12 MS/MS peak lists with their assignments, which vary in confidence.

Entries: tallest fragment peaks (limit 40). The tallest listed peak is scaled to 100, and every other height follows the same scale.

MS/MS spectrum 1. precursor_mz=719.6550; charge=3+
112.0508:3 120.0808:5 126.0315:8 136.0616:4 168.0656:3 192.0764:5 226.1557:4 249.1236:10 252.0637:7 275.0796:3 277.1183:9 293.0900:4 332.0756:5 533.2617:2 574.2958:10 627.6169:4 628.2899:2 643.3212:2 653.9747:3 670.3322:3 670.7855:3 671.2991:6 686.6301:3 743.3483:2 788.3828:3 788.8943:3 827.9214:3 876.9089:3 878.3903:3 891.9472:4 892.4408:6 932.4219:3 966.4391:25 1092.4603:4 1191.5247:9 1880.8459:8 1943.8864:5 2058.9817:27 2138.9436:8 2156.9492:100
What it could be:
1. FEEEEGKQDVPKS[Phospho]PTSNR, probability 90%
Monoisotopic mass: 2155.9423 Da; Mass error: +0.4 ppm; Bonds covered: 4 of 17; Observed mass: 2155.943 Da
Annotation:
m/z 2156.9492: prec
m/z 966.4391: y8
m/z 249.1236: a2
m/z 574.2958: y5
m/z 1191.5247: b10
m/z 277.1183: b2
m/z 1880.8459: y16
m/z 892.4408: y16-H3PO4²⁺ 13C
m/z 120.0808: imm F
m/z 891.9472: y16-H3PO4²⁺
m/z 1092.4603: b9
m/z 627.6169: y16³⁺
m/z 932.4219: y16-NH3²⁺
m/z 743.3483: b13-H3PO4²⁺
m/z 533.2617: y9²⁺
m/z 643.3212: y6-H3PO4

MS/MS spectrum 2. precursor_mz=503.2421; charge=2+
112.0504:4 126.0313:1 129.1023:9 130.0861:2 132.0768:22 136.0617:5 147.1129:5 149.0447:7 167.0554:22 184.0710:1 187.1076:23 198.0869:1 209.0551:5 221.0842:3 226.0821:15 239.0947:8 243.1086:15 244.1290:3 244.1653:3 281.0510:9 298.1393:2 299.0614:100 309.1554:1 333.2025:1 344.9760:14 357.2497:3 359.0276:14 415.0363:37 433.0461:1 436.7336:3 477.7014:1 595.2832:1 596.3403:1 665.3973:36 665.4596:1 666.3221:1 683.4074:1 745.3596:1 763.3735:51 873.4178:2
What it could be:
1. NQPAAS[Phospho]PLK, probability 99%
Monoisotopic mass: 1004.4692 Da; Mass error: +0.4 ppm; Bonds covered: 5 of 8; Observed mass: 1004.470 Da
Annotation:
m/z 763.3735: y7
m/z 665.3973: y7-H3PO4
m/z 243.1086: b2
m/z 226.0821: b2-NH3
m/z 129.1023: y1-H2O
m/z 147.1129: y1
m/z 357.2497: y3
m/z 130.0861: y1-NH3
m/z 873.4178: y8-H2O
m/z 595.2832: y5
m/z 333.2025: y7-H3PO4²⁺
m/z 666.3221: y6
m/z 745.3596: y7-H2O

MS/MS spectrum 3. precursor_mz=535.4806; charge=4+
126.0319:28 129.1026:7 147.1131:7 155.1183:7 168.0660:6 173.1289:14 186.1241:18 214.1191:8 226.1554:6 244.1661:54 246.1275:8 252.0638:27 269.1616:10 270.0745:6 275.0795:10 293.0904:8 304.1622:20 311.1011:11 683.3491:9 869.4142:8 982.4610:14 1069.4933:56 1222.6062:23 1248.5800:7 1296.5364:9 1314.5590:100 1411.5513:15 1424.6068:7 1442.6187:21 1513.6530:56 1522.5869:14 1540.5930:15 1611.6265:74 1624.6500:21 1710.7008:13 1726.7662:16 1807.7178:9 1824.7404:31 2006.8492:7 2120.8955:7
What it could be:
1. GGSINVAEDDDKHKS[Phospho]SDER, probability 50%
2. GGSINVAEDDDKHKSS[Phospho]DER, probability 40%
The doubt is over which residue is modified.
Observed mass: 2137.893 Da
Annotation for the leading candidate:
m/z 1611.6265: y13
m/z 1513.6530: y13-H3PO4
m/z 1824.7404: y15
m/z 1442.6187: y12-H3PO4
m/z 304.1622: y2
m/z 1726.7662: y15-H3PO4
m/z 1411.5513: y11
m/z 1540.5930: y12
m/z 1522.5869: y12-H2O
m/z 1710.7008: y14
m/z 1807.7178: y15-NH3
m/z 2006.8492: y17-H2O

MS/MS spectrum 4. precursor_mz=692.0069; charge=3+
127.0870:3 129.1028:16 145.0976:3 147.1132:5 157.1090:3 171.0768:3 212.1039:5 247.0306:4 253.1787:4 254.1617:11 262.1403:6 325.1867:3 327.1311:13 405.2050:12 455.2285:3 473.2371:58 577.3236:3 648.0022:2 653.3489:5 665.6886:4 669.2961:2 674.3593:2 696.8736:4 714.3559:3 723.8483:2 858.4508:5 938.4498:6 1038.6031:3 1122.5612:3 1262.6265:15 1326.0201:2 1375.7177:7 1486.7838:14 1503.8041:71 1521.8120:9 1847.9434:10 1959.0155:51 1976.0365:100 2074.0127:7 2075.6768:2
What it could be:
1. RPNS[Phospho]TRDEPLNLKPNDK, probability 70%
2. RPNST[Phospho]RDEPLNLKPNDK, probability 30%
The doubt is over which residue is modified.
Observed mass: 2072.999 Da
Annotation for the leading candidate:
m/z 1503.8041: b13-H3PO4
m/z 473.2371: y4
m/z 129.1028: y1-H2O
m/z 1262.6265: b11-H3PO4
m/z 327.1311: int. PND
m/z 405.2050: b7-H3PO4²⁺
m/z 254.1617: b2
m/z 1521.8120: y13-H2O
m/z 1375.7177: b12-H3PO4
m/z 2074.0127: prec
m/z 938.4498: b8-H3PO4
m/z 262.1403: y2
m/z 212.1039: int. PN
m/z 147.1132: y1
m/z 455.2285: y4-H2O
m/z 1038.6031: y9
m/z 325.1867: int. PLN

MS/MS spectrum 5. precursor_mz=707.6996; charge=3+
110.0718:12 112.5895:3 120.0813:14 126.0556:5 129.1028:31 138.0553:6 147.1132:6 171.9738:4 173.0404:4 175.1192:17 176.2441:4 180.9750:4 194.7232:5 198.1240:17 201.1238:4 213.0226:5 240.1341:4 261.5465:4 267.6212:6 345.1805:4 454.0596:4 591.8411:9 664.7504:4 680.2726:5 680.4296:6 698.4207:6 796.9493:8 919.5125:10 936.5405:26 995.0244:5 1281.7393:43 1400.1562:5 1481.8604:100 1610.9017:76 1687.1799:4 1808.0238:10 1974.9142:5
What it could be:
1. TNSKES[Phospho]IVFVPSPLPNRR, probability 80%
2. TNS[Phospho]KESIVFVPSPLPNRR, probability 5%
3. something else, probability 15%
The doubt is over which residue is modified.
Observed mass: 2120.077 Da
Annotation for the leading candidate:
m/z 1281.7393: y11
m/z 936.5405: y8
m/z 175.1192: y1
m/z 120.0813: imm F
m/z 919.5125: y8-NH3
m/z 1808.0238: y16-H3PO4
m/z 591.8411: y10²⁺
m/z 796.9493: y14-H3PO4²⁺

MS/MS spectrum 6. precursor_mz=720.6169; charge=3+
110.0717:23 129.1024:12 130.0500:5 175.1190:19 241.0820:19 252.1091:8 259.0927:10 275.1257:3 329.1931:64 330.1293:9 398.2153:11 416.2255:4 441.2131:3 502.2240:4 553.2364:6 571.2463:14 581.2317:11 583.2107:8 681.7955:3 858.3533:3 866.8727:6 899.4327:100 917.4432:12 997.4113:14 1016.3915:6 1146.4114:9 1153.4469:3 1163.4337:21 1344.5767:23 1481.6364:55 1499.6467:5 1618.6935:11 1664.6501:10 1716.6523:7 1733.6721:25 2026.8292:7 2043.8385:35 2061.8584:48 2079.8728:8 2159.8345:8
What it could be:
1. [Acetyl]-SEANHHNSEDTREDS[Phospho]PGR, probability 98%
Monoisotopic mass: 2158.8301 Da; Mass error: -0.6 ppm; Bonds covered: 8 of 17; Observed mass: 2158.829 Da
Annotation:
m/z 899.4327: y8-H3PO4
m/z 329.1931: y3
m/z 1481.6364: y13-H3PO4
m/z 1733.6721: b15-H3PO4
m/z 1344.5767: y12-H3PO4
m/z 110.0717: imm H
m/z 1163.4337: b10
m/z 175.1190: y1
m/z 241.0820: b2-H2O
m/z 997.4113: y8
m/z 1618.6935: y14-H3PO4
m/z 398.2153: y4-H3PO4
m/z 581.2317: b5
m/z 259.0927: b2
m/z 1664.6501: b14
m/z 1146.4114: b10-NH3
m/z 330.1293: b3
m/z 252.1091: int. NH
m/z 2159.8345: prec
m/z 866.8727: y15-H3PO4²⁺
m/z 553.2364: a5
m/z 130.0500: b1
m/z 502.2240: int. EDTR
m/z 275.1257: int. HH

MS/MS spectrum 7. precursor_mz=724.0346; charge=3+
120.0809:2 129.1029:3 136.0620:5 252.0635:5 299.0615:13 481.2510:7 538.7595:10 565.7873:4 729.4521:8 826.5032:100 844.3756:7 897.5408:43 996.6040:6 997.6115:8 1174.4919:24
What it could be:
1. SRAPS[Phospho]PPASNEVAPPLISTAK, probability 80%
2. S[Phospho]RAPSPPASNEVAPPLISTAK, probability 10%
3. something else, probability 10%
The doubt is over which residue is modified.
Observed mass: 2169.082 Da
Annotation for the leading candidate:
m/z 826.5032: y8
m/z 897.5408: y9
m/z 1174.4919: b11
m/z 538.7595: b11-H3PO4²⁺
m/z 997.6115: y10 13C
m/z 729.4521: y7
m/z 844.3756: b8
m/z 481.2510: b5-H3PO4
m/z 996.6040: y10
m/z 129.1029: y1-H2O

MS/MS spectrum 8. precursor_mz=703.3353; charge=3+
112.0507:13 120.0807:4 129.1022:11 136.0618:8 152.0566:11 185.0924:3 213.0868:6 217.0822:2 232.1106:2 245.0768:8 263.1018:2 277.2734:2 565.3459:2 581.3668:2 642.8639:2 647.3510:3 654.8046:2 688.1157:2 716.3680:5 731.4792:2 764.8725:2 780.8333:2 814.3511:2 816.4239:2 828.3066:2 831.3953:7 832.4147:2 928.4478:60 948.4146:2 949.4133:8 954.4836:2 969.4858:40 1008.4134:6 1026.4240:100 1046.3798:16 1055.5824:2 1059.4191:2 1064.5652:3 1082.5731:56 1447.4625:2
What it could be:
1. KPIEITDDGLPDS[Phospho]GSLNTR, probability 80%
2. KPIEITDDGLPDSGS[Phospho]LNTR, probability 5%
3. something else, probability 15%
The doubt is over which residue is modified.
Observed mass: 2106.984 Da
Annotation for the leading candidate:
m/z 1026.4240: y9
m/z 928.4478: y9-H3PO4
m/z 1082.5731: b10
m/z 969.4858: b9
m/z 831.3953: y8-H3PO4
m/z 213.0868: int. PD
m/z 1008.4134: y9-H2O
m/z 716.3680: y7-H3PO4
m/z 1064.5652: b10-H2O
m/z 647.3510: y6
m/z 185.0924: int. PD-CO
m/z 814.3511: y7
m/z 217.0822: int. TD
m/z 581.3668: b5

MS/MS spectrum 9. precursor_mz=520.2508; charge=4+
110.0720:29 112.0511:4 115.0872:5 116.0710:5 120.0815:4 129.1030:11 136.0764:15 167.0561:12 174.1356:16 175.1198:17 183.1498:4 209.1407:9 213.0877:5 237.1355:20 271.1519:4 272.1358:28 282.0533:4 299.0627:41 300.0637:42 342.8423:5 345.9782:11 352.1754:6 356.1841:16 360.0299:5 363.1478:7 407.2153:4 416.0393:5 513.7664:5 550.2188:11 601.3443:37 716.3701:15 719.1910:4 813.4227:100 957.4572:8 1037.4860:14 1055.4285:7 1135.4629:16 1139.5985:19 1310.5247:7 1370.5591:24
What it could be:
1. HVHT[Phospho]EEKNPLPDAQNIR, probability 90%
Monoisotopic mass: 2076.9742 Da; Mass error: -0.1 ppm; Bonds covered: 6 of 16; Observed mass: 2076.974 Da
Annotation:
m/z 813.4227: y7
m/z 601.3443: y5
m/z 110.0720: imm H
m/z 237.1355: b2
m/z 175.1198: y1
m/z 356.1841: b3-H2O
m/z 1135.4629: b9-NH3
m/z 716.3701: y6
m/z 209.1407: a2
m/z 957.4572: b8-H3PO4
m/z 1055.4285: b8
m/z 213.0877: int. PD
m/z 407.2153: y7²⁺

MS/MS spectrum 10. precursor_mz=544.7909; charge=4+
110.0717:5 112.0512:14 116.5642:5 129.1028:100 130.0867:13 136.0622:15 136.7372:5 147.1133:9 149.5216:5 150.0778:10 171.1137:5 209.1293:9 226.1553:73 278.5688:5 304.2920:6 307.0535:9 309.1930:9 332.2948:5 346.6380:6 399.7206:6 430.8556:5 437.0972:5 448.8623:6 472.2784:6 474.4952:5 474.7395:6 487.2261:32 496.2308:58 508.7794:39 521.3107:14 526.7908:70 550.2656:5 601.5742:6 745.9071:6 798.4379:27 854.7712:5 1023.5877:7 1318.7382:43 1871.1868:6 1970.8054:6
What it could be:
1. KPT[Phospho]PEPKPPTPKPQTPVEK, probability 85%
2. KPTPEPKPPT[Phospho]PKPQTPVEK, probability 5%
The doubt is over which residue is modified.
Monoisotopic mass: 2175.1341 Da; Mass error: +0.2 ppm; Bonds covered: 6 of 18; Observed mass: 2175.134 Da
Annotation for the leading candidate:
m/z 129.1028: y1-H2O
m/z 226.1553: b2
m/z 1318.7382: y12
m/z 798.4379: y7
m/z 521.3107: int. PKPPT
m/z 130.0867: y1-NH3
m/z 209.1293: b2-NH3
m/z 147.1133: y1
m/z 309.1930: b3-H3PO4
m/z 1023.5877: y9
m/z 472.2784: y4
m/z 399.7206: y7²⁺

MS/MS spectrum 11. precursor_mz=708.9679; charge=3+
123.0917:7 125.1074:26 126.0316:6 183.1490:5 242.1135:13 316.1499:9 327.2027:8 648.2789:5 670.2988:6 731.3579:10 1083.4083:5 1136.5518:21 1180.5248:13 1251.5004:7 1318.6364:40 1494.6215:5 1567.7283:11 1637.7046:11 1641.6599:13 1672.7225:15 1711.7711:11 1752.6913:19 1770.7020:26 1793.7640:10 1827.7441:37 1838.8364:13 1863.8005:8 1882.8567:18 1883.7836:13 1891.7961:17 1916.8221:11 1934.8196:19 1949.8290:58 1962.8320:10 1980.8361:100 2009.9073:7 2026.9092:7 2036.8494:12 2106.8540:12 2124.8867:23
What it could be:
1. SGPLEM[Oxidation]DKPAGDGNRTS[Phospho]PEA, probability 80%
2. SGPLEM[Oxidation]DKPAGDGNRT[Phospho]SPEA, probability 5%
The doubt is over which residue is modified.
Observed mass: 2123.882 Da
Annotation for the leading candidate:
m/z 1980.8361: y18
m/z 1770.7020: y16
m/z 2124.8867: prec
m/z 1752.6913: y16-H2O
m/z 1882.8567: y18-H3PO4
m/z 1672.7225: y16-H3PO4
m/z 1883.7836: y17
m/z 242.1135: b3
m/z 1641.6599: y15
m/z 1711.7711: b17-H3PO4
m/z 1962.8320: y18-H2O
m/z 316.1499: y3
m/z 1251.5004: y12
m/z 1494.6215: y14
m/z 1083.4083: y10

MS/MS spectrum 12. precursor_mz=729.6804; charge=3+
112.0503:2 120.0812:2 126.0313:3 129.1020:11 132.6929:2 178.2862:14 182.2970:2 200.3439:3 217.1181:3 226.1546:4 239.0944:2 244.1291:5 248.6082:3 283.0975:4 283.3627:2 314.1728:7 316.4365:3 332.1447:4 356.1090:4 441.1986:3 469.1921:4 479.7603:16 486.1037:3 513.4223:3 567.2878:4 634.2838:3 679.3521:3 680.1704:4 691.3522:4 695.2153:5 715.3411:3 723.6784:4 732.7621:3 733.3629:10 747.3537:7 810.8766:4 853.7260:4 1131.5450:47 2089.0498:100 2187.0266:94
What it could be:
1. KTHAEPS[Phospho]PKPAFQSGFSYK, probability 60%
2. something else, probability 40%
Observed mass: 2186.019 Da
Annotation:
m/z 2187.0266: prec
m/z 1131.5450: y10
m/z 479.7603: b9-H3PO4²⁺
m/z 129.1020: y1-H2O
m/z 733.3629: b7-H3PO4
m/z 567.2878: b5
m/z 810.8766: y14²⁺
m/z 723.6784: prec-H2O³⁺
m/z 120.0812: imm F

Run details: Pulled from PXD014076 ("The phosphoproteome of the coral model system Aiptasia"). Sample from Exaiptasia diaphana. Protein digestion was performed with trypsin. Fragment m/z values are singly charged equivalents where a charge could be assigned, and as recorded otherwise.